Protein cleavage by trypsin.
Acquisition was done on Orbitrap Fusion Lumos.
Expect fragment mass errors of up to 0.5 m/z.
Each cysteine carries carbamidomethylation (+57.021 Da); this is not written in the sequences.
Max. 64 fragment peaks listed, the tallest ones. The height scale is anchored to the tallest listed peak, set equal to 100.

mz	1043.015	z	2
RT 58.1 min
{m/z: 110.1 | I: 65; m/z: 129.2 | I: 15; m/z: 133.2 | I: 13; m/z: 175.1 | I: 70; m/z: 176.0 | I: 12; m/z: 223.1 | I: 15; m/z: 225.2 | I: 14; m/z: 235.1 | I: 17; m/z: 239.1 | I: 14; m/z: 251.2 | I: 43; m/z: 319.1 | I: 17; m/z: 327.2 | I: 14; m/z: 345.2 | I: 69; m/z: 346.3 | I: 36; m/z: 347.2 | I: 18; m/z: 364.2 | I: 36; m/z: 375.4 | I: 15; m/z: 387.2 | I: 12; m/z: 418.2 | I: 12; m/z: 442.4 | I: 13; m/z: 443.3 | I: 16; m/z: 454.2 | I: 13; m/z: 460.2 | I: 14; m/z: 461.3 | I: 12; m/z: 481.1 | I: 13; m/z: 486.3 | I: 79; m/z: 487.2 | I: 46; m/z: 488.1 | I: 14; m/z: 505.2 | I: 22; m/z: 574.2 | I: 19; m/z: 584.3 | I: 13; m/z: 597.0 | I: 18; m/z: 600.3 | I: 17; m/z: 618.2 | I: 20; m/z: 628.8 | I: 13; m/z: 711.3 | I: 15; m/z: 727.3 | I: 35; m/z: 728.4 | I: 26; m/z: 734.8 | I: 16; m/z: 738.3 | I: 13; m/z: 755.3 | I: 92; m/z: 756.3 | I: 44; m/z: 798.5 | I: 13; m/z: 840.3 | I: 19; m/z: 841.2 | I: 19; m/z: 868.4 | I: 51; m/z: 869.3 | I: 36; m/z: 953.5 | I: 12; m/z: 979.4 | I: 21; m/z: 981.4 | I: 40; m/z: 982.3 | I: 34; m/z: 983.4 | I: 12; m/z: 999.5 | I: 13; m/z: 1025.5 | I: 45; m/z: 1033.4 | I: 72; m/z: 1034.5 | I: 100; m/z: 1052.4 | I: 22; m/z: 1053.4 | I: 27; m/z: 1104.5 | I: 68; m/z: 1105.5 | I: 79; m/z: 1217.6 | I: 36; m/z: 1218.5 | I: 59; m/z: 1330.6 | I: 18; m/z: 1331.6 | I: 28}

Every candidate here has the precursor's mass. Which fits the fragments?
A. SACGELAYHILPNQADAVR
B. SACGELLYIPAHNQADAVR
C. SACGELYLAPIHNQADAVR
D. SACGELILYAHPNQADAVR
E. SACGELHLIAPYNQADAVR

Option E: SACGELHLIAPYNQADAVR. Matched b and y ions: 9 for A, 10 for B, 8 for C, 8 for D and 16 for E.

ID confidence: firm
Peak annotations: 110.1 -> imm H; 175.1 -> y1; 319.1 -> b3; 327.2 -> y3-H2O; 345.2 -> y3; 460.2 -> y4; 505.2 -> b5; 600.3 -> b6-H2O or y11-H2O^2; 618.2 -> b6; 727.3 -> a7; 755.3 -> b7; 756.3 -> b7+i; 840.3 -> a8; 868.4 -> b8; 869.3 -> b8+i; 953.5 -> a9; 981.4 -> b9; 999.5 -> y18^2; 1033.4 -> y9; 1052.4 -> b10; 1104.5 -> y10; 1217.6 -> y11; 1330.6 -> y12